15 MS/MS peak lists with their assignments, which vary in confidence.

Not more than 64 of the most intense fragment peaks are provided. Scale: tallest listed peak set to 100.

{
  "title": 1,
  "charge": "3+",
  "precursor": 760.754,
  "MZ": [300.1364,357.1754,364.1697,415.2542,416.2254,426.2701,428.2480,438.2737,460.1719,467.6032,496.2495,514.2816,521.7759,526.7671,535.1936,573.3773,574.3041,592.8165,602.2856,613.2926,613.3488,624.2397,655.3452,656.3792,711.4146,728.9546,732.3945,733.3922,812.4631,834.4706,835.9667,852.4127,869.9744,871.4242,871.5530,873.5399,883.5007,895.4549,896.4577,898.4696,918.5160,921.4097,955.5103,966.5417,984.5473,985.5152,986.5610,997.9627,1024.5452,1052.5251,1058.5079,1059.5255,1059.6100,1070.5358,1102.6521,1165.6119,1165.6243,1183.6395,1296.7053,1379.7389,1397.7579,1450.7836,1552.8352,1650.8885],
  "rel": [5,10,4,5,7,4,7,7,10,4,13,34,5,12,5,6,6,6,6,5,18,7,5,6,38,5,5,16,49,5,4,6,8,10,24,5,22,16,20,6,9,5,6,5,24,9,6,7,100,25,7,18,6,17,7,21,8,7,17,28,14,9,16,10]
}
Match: PINISETDLSLLTATVVPPSGR, high, 90%
Modified residues: none; Calculated monoisotopic mass: 2279.2373 Da; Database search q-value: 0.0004; Protein: Filamin-A (FLNA, P21333); Location: 1972-1993; Neutral mass: 2279.240 Da; Peptide ends: one end was not made by the enzyme
Interpreted peaks: 416.2254 is y4 | 711.4146 is y7 | 812.4631 is y8 | 883.5007 is y9 | 984.5473 is y10 | 438.2737 is b4 | 1070.5358 is b10 | 1296.7053 is b12 | 1397.7579 is b13 | 496.2495 is y5-NH3 | 966.5417 is y10-H2O | 852.4127 is b8-H2O | 1052.5251 is b10-H2O | 1165.6119 is b11-H2O | 1379.7389 is b13-H2O | 1450.7836 is b14-H2O | 1650.8885 is b16-H2O | 415.2542 is SLLT internal | 428.2480 is INIS internal

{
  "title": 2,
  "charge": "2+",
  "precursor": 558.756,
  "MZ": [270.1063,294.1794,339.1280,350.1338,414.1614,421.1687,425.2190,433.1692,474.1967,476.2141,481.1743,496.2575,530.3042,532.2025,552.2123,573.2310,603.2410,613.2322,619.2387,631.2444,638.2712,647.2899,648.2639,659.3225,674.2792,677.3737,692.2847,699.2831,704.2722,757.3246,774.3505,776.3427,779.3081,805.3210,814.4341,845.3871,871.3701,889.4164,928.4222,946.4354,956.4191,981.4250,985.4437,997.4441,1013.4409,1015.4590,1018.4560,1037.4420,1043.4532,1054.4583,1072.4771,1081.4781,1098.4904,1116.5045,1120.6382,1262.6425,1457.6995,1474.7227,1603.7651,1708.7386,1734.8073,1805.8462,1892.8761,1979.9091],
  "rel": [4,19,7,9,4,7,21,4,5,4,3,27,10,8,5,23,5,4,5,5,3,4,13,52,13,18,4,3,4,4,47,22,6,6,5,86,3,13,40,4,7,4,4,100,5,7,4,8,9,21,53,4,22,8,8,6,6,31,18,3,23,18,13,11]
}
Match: TST[Dehydrated]ADYAMFK, moderate, 70%; else TS[Dehydrated]TADYAMFK, very low, 20%; else other, very low, 10%
These differ only in where the modification sits.
Protein: Fibrinogen gamma chain (FGG, P02679); Location: 283-292; Neutral mass: 1115.497 Da
Interpreted peaks, taking the likeliest candidate: 294.1794 is y2 | 425.2190 is y3 | 496.2575 is y4 | 659.3225 is y5 | 774.3505 is y6 | 845.3871 is y7 | 928.4222 is y8 | 1015.4590 is y9 | 692.2847 is b7 | 757.3246 is y6-NH3 | 997.4441 is y9-H2O | 603.2410 is b6-H2O | 674.2792 is b7-H2O | 805.3210 is b8-H2O | 1116.5045 is precursor | 270.1063 is T[Dehydrated]AD internal | 350.1338 is ADY internal | 421.1687 is ADYA internal | 433.1692 is T[Dehydrated]ADY internal | 481.1743 is DYAM internal

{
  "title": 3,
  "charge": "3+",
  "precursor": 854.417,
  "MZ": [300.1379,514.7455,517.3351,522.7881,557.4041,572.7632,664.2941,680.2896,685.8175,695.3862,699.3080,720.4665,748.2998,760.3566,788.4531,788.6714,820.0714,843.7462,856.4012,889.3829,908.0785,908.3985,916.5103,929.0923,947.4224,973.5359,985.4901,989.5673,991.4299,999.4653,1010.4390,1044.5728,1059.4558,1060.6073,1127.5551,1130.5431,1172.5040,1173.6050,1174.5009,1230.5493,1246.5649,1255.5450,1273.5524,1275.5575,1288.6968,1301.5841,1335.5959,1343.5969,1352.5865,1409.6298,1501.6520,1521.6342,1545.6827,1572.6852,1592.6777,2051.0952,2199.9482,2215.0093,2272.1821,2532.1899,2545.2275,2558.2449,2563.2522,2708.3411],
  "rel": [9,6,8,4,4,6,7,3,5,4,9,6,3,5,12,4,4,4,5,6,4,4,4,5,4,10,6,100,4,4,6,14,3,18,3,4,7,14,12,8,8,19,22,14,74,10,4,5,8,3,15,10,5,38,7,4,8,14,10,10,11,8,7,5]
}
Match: EC[Carbamidomethyl]PEGHVVTYTPMAPGN[Deamidated]YLIAIK, high, 85%; else other, very low, 15%
Modified residues: carbamidomethylation on C2 and deamidation on N17; Calculated monoisotopic mass: 2560.2342 Da; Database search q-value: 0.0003; Protein: Filamin-C (FLNC, Q14315); Location: 2554-2576; Neutral mass: 2560.229 Da
Interpreted peaks: 557.4041 is y5 | 720.4665 is y6 | 989.5673 is y9 | 1060.6073 is y10 | 1288.6968 is y12 | 695.3862 is y13 2+ | 2272.1821 is y21 | 908.3985 is b8 | 1172.5040 is b10 | 1273.5524 is b11 | 685.8175 is b12 2+ | 1501.6520 is b13 | 1572.6852 is b14 | 1059.4558 is b19 2+ | 991.4299 is b9-H2O | 1255.5450 is b11-H2O | 1352.5865 is b12-H2O | 300.1379 is PMA internal

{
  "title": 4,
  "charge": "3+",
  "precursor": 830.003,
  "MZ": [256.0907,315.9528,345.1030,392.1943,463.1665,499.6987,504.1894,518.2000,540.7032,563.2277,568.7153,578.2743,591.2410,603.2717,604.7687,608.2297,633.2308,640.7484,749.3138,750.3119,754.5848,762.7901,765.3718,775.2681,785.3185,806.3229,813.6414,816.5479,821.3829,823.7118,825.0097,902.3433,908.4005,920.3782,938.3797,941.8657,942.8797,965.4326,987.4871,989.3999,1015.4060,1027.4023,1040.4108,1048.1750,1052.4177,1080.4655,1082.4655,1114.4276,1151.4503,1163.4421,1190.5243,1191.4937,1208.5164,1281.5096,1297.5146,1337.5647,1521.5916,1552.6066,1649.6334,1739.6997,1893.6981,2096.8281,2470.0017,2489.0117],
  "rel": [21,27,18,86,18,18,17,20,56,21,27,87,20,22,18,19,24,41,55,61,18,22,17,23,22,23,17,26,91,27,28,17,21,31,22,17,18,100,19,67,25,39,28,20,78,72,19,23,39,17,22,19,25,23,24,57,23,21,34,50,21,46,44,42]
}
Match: DNDKFEGNC[Carbamidomethyl]AEQDGSGWWMNK, very high, 99%
Modified residues: carbamidomethylation on C9; Calculated monoisotopic mass: 2486.9856 Da; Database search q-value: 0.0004; Protein: Fibrinogen gamma chain (FGG, P02679); Location: 344-364; Neutral mass: 2486.987 Da; Peptide ends: one end was not made by the enzyme
Interpreted peaks: 392.1943 is y3 | 578.2743 is y4 | 821.3829 is y6 | 908.4005 is y7 | 965.4326 is y8 | 1080.4655 is y9 | 1208.5164 is y10 | 604.7687 is y10 2+ | 1337.5647 is y11 | 1739.6997 is y15 | 345.1030 is b3 | 749.3138 is b6 | 806.3229 is b7 | 920.3782 is b8 | 540.7032 is b9 2+ | 1151.4503 is b10 | 640.7484 is b11 2+ | 2096.8281 is b18 | 1114.4276 is b19 2+ | 1190.5243 is y10-H2O | 1191.4937 is y10-NH3 | 1649.6334 is b15-H2O | 1893.6981 is b17-NH3 | 1040.4108 is b18-NH3 2+

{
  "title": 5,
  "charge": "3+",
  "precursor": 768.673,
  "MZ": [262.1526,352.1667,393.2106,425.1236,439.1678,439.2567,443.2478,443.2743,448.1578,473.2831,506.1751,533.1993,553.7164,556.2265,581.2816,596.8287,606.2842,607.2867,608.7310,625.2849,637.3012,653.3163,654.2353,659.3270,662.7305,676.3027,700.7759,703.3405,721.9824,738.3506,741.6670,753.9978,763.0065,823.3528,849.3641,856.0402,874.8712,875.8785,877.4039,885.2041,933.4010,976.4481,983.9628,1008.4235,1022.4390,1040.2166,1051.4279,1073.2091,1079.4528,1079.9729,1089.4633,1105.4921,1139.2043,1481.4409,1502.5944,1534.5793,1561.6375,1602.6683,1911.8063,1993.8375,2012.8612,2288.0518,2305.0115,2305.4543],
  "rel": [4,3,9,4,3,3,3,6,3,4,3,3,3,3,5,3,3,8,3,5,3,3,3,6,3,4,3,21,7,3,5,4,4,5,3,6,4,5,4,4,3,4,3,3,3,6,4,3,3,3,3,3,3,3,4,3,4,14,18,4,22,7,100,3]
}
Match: KYTYNYEAESSSGVPGTADSR, carrying a sodium ion in place of a proton (+21.982 Da) at an undetermined site, low, 40%; else other, low, 60%
Neutral mass: 2302.997 Da
Interpreted peaks: 262.1526 is y2 | 606.2842 is y6 | 703.3405 is y7 | 352.1667 is y7 2+ | 625.2849 is y13 2+ | 874.8712 is y17 2+ | 1911.8063 is y18 | 2012.8612 is y19 | 393.2106 is b3 | 1502.5944 is b13 | 1079.4528 is y20-H2O 2+ | 763.0065 is precursor-NH3 3+

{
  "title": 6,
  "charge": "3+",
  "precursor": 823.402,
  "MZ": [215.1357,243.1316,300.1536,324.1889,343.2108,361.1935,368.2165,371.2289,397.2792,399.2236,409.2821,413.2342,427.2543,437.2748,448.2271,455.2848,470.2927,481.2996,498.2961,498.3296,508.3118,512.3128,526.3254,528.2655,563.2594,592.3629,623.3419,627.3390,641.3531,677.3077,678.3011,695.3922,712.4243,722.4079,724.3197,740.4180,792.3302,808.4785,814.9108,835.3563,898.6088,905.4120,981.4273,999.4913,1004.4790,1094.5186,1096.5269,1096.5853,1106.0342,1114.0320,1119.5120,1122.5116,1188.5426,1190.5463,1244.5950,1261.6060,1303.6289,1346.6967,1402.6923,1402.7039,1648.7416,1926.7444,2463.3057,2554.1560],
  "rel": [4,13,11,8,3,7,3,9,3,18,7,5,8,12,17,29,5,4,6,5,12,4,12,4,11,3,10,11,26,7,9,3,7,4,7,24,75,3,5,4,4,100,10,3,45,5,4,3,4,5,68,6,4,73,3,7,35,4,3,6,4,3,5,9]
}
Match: LQ[Deamidated]QLFNHTMFILEQEEYQR, very low, 35%; else LQQLFN[Deamidated]HTMFILEQEEYQR, very low, 10%; else other, low, 55%
These differ only in where the modification sits.
Neutral mass: 2467.184 Da
Interpreted peaks, taking the likeliest candidate: 724.3197 is y5 | 981.4273 is y7 | 1094.5186 is y8 | 243.1316 is b2 | 1261.6060 is b10 | 448.2271 is y3-H2O | 835.3563 is y6-NH3 | 1190.5463 is y9-NH3 | 1096.5269 is b9-H2O | 1244.5950 is b10-NH3 | 215.1357 is a2

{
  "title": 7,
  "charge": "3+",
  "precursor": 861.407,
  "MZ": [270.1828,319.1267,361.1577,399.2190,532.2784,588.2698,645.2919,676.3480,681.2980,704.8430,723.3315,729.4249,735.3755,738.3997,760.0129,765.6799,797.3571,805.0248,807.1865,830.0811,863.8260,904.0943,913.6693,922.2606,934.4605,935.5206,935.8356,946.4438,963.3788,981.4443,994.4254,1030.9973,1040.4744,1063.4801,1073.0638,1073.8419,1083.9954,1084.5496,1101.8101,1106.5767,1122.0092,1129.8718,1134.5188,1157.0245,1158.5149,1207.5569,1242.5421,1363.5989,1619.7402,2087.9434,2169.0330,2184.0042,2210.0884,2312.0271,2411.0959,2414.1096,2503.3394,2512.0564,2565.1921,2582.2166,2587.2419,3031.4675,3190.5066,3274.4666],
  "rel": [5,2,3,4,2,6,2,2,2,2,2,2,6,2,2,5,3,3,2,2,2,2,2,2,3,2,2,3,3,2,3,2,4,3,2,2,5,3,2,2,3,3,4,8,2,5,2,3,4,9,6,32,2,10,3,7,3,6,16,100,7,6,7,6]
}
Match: GLVEPVDVVDNADGTQTVNYVPSR with a calcium ion in place of two protons (+37.947 Da); the site is not settled, low, 40%; else other, low, 60%
Neutral mass: 2581.199 Da
Interpreted peaks: 735.3755 is y6 | 532.2784 is y9 2+ | 994.4254 is y18 2+ | 2184.0042 is y20 | 1157.0245 is y21 2+ | 270.1828 is b3 | 399.2190 is b4 | 946.4438 is b9 | 1619.7402 is y15-NH3 | 1083.9954 is y20-NH3 2+ | 1158.5149 is b11-NH3

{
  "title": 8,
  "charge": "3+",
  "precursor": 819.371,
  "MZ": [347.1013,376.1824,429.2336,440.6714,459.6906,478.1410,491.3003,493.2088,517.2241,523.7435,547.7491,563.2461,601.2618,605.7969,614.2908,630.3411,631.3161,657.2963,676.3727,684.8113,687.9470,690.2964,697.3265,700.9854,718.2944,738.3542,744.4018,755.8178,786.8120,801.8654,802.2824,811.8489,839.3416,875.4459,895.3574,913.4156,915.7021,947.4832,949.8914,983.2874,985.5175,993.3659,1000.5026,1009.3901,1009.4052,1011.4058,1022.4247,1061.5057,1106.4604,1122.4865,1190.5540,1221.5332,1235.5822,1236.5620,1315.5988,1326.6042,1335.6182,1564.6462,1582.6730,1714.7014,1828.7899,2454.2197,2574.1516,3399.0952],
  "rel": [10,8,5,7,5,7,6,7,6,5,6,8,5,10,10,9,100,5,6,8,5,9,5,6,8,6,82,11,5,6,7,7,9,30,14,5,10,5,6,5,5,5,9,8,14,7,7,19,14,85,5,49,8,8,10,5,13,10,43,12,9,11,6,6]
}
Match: FREC[Carbamidomethyl]NMGNLIC[Carbamidomethyl]DAMINNN[Deamidated]LR, low, 45%; else FREC[Carbamidomethyl]NMGNLIC[Carbamidomethyl]DAMINN[Deamidated]NLR, very low, 35%; else FREC[Carbamidomethyl]NMGNLIC[Carbamidomethyl]DAMIN[Deamidated]NNLR, very low, 10%
These differ only in where the modification sits.
Protein: 5'-nucleotidase (NT5E, P21589); Location: 355-374; Neutral mass: 2455.091 Da
Interpreted peaks, taking the likeliest candidate: 631.3161 is y5 | 744.4018 is y6 | 875.4459 is y7 | 1061.5057 is y9 | 1221.5332 is y10 | 895.3574 is b7 | 1009.4052 is b8 | 1122.4865 is b9 | 1235.5822 is b10 | 755.8178 is b12 2+ | 614.2908 is y5-NH3 | 1564.6462 is b13-NH3 | 347.1013 is C[Carbamidomethyl]DA internal | 478.1410 is C[Carbamidomethyl]DAM internal

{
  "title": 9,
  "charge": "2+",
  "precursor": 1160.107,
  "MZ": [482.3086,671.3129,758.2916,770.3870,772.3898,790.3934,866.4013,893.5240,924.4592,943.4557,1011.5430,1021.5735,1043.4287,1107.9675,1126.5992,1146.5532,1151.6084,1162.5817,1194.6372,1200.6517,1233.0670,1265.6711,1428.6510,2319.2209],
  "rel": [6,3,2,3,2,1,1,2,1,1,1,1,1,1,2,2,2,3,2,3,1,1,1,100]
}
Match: PNSPFQVTALAGDQPSVQPPLR, high, 90%
Modified residues: none; Calculated monoisotopic mass: 2318.2019 Da; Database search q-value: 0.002; Protein: Filamin-A (FLNA, P21333); Location: 1732-1753; Neutral mass: 2318.199 Da; Peptide ends: one end was not made by the enzyme
Interpreted peaks: 482.3086 is y4 | 893.5240 is y8 | 1021.5735 is y9 | 671.3129 is b6 | 770.3870 is b7 | 1126.5992 is b11 | 924.4592 is b9-H2O | 1151.6084 is precursor-NH3 2+ | 2319.2209 is precursor

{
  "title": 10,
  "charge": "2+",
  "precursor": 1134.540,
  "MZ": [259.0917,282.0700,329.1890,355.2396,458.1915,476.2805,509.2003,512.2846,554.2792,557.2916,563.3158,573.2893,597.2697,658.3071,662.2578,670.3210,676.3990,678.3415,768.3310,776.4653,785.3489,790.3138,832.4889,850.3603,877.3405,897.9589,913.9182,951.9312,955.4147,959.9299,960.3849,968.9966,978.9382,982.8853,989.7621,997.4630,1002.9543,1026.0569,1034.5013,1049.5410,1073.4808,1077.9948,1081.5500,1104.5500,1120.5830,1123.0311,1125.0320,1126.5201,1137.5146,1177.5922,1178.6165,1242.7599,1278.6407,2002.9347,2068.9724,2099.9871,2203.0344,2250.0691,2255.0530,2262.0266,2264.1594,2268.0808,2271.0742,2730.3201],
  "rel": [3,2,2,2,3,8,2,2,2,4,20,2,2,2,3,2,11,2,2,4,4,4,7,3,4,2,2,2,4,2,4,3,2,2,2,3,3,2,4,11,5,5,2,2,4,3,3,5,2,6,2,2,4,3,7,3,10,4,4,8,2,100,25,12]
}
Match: LSLQN[Deamidated]C[Carbamidomethyl]C[Carbamidomethyl]LTGAGC[Carbamidomethyl]GVLSSTLR, high, 90%; else LSLQ[Deamidated]NC[Carbamidomethyl]C[Carbamidomethyl]LTGAGC[Carbamidomethyl]GVLSSTLR, very low, 5%
These differ only in where the modification sits.
Modified residues: deamidation on N5, carbamidomethylation on C6, carbamidomethylation on C7 and carbamidomethylation on C13; Calculated monoisotopic mass: 2267.0708 Da; Protein: Ribonuclease inhibitor (RNH1, P13489); Location: 90-110; Neutral mass: 2267.065 Da
Interpreted peaks, taking the likeliest candidate: 476.2805 is y4 | 563.3158 is y5 | 676.3990 is y6 | 832.4889 is y8 | 1049.5410 is y10 | 1120.5830 is y11 | 1177.5922 is y12 | 1278.6407 is y13 | 913.9182 is y17 2+ | 1034.5013 is y19 2+ | 1077.9948 is y20 2+ | 557.2916 is b5 | 877.3405 is b7 | 1073.4808 is b9-H2O | 2268.0808 is precursor

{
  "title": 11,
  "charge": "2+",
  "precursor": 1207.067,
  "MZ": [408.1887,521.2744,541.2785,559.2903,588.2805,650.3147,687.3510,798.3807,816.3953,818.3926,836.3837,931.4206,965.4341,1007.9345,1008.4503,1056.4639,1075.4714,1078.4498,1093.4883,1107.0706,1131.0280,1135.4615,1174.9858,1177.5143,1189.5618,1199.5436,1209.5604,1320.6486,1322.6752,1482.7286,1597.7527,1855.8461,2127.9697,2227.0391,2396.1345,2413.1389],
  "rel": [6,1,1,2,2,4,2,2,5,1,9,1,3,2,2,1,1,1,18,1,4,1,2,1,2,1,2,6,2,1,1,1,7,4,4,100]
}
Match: VSVLC[Carbamidomethyl]QEN[Deamidated]YLIQEGEEITC[Carbamidomethyl]K, very high, 99%
Modified residues: carbamidomethylation on C5, deamidation on N8 and carbamidomethylation on C19; Calculated monoisotopic mass: 2412.1189 Da; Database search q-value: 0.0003; Protein: Complement factor H (CFH, P08603); Location: 835-854; Neutral mass: 2412.119 Da
Interpreted peaks: 408.1887 is y3 | 521.2744 is y4 | 650.3147 is y5 | 836.3837 is y7 | 965.4341 is y8 | 1093.4883 is y9 | 1482.7286 is y12 | 1597.7527 is y13 | 1007.9345 is y16 2+ | 2127.9697 is y17 | 2227.0391 is y18 | 559.2903 is b5 | 687.3510 is b6 | 816.3953 is b7 | 931.4206 is b8 | 1320.6486 is b11 | 1075.4714 is y9-H2O | 541.2785 is b5-H2O | 798.3807 is b7-H2O | 1189.5618 is b10-H2O | 2413.1389 is precursor

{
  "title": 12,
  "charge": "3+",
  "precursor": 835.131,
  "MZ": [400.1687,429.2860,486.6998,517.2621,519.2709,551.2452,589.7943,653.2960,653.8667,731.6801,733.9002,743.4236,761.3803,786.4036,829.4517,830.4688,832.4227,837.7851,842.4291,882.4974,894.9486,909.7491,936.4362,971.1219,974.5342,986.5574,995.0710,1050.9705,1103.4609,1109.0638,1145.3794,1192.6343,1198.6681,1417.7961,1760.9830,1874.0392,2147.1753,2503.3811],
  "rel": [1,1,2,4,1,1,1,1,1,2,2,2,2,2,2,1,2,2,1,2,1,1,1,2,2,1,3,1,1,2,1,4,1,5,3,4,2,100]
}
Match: KDIVTNN[Deamidated]GVIHLIDQVLIPDSAK, moderate, 75%; else KDIVTN[Deamidated]NGVIHLIDQVLIPDSAK, very low, 10%; else other, very low, 15%
These differ only in where the modification sits.
Protein: Periostin (POSTN, Q15063); Location: 349-371; Neutral mass: 2502.371 Da
Interpreted peaks, taking the likeliest candidate: 517.2621 is y5 | 743.4236 is y7 | 1198.6681 is y11 | 2147.1753 is y20 | 786.4036 is b7 | 1192.6343 is b11 | 1874.0392 is b17 | 829.4517 is precursor-NH3 3+ | 2503.3811 is precursor

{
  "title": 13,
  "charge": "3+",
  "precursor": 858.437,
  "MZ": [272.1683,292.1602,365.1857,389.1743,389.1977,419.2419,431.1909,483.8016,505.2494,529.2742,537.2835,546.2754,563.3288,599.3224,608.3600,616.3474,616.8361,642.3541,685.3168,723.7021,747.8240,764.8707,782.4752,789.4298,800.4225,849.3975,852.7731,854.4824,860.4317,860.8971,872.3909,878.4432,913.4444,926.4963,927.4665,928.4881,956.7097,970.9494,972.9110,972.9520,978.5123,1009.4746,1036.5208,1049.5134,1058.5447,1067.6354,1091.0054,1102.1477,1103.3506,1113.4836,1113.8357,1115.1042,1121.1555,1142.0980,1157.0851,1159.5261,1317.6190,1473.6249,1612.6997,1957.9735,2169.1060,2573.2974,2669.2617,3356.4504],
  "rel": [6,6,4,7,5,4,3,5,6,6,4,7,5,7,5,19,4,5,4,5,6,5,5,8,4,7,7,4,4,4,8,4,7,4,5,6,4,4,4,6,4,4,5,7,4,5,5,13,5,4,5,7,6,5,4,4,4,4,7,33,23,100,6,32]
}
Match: KYNPIPSVQLMGN[Deamidated]GFHFLAGEPR, moderate, 75%; else KYNPIPSVQ[Deamidated]LMGNGFHFLAGEPR, very low, 10%; else other, very low, 15%
These differ only in where the modification sits.
Protein: Complement component C6 (C6, P13671); Location: 183-205; Neutral mass: 2572.289 Da
Interpreted peaks, taking the likeliest candidate: 272.1683 is y2 | 529.2742 is y5 | 642.3541 is y6 | 789.4298 is y7 | 926.4963 is y8 | 537.2835 is y9 2+ | 1957.9735 is y18 | 292.1602 is b2 | 616.3474 is b5 | 800.4225 is b7 | 1058.5447 is b19 2+ | 764.8707 is y14-H2O 2+ | 878.4432 is y16-H2O 2+ | 389.1743 is b3-NH3 | 599.3224 is b5-NH3 | 1049.5134 is b19-H2O 2+ | 852.7731 is precursor-NH3 3+ | 2573.2974 is precursor

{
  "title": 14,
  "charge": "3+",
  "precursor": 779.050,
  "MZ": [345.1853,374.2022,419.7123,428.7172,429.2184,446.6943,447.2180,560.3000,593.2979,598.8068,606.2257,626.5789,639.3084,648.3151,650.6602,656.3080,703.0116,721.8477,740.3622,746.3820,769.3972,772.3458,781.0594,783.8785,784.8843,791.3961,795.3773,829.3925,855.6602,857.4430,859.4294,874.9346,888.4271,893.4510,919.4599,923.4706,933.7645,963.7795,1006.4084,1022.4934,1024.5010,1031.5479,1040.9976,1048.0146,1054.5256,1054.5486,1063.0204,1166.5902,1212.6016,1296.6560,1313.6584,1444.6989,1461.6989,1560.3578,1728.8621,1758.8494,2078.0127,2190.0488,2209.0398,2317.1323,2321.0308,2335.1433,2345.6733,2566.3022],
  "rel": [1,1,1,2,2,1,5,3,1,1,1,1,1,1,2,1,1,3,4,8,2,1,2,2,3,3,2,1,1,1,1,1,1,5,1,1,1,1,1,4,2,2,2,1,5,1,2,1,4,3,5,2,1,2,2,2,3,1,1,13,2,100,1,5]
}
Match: KEGFGHLSPTGTTEFWLGNEK, very high, 99%
Modified residues: none; Calculated monoisotopic mass: 2334.1281 Da; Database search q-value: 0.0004; Protein: Fibrinogen gamma chain (FGG, P02679); Location: 238-258; Neutral mass: 2334.128 Da; Peptide ends: one end was not made by the enzyme
Interpreted peaks: 447.2180 is y4 | 560.3000 is y5 | 746.3820 is y6 | 893.4510 is y7 | 1022.4934 is y8 | 740.3622 is y13 2+ | 783.8785 is y14 2+ | 2078.0127 is y19 | 656.3080 is b6 | 769.3972 is b7 | 428.7172 is b8 2+ | 1054.5256 is b10 | 1212.6016 is b12 | 1313.6584 is b13 | 721.8477 is b14 2+ | 795.3773 is b15 2+ | 888.4271 is b16 2+ | 1461.6989 is y13-H2O | 2190.0488 is y20-NH3 | 419.7123 is b8-H2O 2+ | 648.3151 is b13-H2O 2+ | 2335.1433 is precursor

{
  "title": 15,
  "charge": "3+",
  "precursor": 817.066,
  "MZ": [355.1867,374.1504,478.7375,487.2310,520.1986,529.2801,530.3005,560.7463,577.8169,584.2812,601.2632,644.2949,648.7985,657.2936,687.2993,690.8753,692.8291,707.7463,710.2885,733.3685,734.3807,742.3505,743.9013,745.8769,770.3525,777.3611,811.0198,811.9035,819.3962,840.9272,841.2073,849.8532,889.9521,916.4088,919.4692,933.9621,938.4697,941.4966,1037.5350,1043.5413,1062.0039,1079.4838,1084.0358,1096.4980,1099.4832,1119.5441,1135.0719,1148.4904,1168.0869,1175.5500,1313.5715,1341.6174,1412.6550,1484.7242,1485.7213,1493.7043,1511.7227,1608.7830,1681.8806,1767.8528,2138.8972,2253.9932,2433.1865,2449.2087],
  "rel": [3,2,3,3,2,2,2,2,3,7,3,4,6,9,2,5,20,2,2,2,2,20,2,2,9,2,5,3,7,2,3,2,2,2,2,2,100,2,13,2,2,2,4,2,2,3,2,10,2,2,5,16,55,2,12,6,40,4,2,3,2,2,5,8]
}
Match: FNEEHIPDSPFVVPVASPSGD[Dehydrated]AR, low, 50%; else FNEEHIPDSPFVVPVASPS[Dehydrated]GDAR, very low, 35%; else other, very low, 15%
These differ only in where the modification sits.
Protein: Filamin-A (FLNA, P21333); Location: 2311-2333; Neutral mass: 2448.176 Da
Interpreted peaks, taking the likeliest candidate: 487.2310 is y5 | 584.2812 is y6 | 742.3505 is y8 | 938.4697 is y10 | 1037.5350 is y11 | 690.8753 is y14 2+ | 734.3807 is y15 2+ | 520.1986 is b4 | 770.3525 is b6 | 1313.5715 is b11 | 657.2936 is b11 2+ | 1412.6550 is b12 | 1511.7227 is b13 | 1608.7830 is b14 | 889.9521 is b16 2+ | 1148.4904 is b10-H2O | 1493.7043 is b13-H2O

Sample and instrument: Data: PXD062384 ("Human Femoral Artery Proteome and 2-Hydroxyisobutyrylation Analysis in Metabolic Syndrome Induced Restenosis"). Sampled organism(s): Homo sapiens. The study examines how metabolic syndrome relates to restenosis after stenting in peripheral arterial disease, profiling the proteome and lysine 2-hydroxyisobutyrylation (Khib) in human femoral artery tissue. Whole-proteome and Khib-modified peptide analyses were performed on restenotic vessels from patients with and without metabolic syndrome. Tissue ground in liquid nitrogen, lysed in Triton X-100 buffer with protease inhibitors, acetone precipitated, trypsin digested, reduced and alkylated, desalted on Strata X SPE; Khib peptide enrichment for the modification analysis; timsTOF Pro LC-MS/MS. Digestion enzyme: trypsin. Measured on timsTOF Pro. Multiply charged fragments may be listed at their singly charged m/z, since the data were charge-deconvoluted.